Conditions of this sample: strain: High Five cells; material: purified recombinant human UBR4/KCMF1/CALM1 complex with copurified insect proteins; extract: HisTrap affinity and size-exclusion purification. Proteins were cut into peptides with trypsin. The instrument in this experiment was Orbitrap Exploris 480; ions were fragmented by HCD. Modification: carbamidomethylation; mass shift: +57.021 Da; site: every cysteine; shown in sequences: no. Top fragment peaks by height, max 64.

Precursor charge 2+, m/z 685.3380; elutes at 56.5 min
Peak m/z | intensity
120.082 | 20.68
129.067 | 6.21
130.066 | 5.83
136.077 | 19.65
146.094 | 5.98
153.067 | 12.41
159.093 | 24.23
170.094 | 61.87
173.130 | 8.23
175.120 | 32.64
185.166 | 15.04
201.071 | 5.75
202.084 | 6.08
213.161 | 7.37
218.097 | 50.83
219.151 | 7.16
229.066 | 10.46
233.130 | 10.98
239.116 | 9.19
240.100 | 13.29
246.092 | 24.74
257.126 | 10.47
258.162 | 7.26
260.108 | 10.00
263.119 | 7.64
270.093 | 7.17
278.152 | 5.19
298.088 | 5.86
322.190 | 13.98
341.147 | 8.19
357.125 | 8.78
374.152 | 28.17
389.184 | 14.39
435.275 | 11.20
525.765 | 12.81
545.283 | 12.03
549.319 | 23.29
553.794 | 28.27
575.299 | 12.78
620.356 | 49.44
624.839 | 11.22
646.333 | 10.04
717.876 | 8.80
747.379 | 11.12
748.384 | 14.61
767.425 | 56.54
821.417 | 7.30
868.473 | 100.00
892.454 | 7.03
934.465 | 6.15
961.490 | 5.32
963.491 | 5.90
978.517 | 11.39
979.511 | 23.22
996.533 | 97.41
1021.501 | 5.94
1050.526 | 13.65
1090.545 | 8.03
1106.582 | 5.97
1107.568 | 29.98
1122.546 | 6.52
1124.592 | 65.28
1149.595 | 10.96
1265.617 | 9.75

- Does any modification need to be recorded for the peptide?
  Negative.

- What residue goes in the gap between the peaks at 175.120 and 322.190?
  The gap amounts to 147.070; the matching residue is phenylalanine (F) at residue mass 147.068.

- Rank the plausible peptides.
  NMQQTFANLFR
Certainty: 99%

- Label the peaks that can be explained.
  immonium F 120.082
y1 175.120
a2 218.097
b2-NH3 229.066
b2 246.092
int(QQ) 257.126
int(MQ) 260.108
y2 322.190
b3-NH3 357.125
b3 374.152
y3 435.275
y4 549.319
y9-H2O++ 553.794
y5 620.356
y6 767.425
y7 868.473
y8-H2O 978.517
y8-NH3 979.511
y8 996.533
y9-H2O 1106.582
y9-NH3 1107.568
y9 1124.592

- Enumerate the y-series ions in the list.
  y1, y2, y3, y4, y5, y6, y7, y8 and y9.

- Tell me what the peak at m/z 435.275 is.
  At m/z 435.275 the ion is y3, which denotes the last 3 residues (LFR), charge 1+.

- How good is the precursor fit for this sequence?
  theoretical_mz=685.3377; error=+0.4 ppm.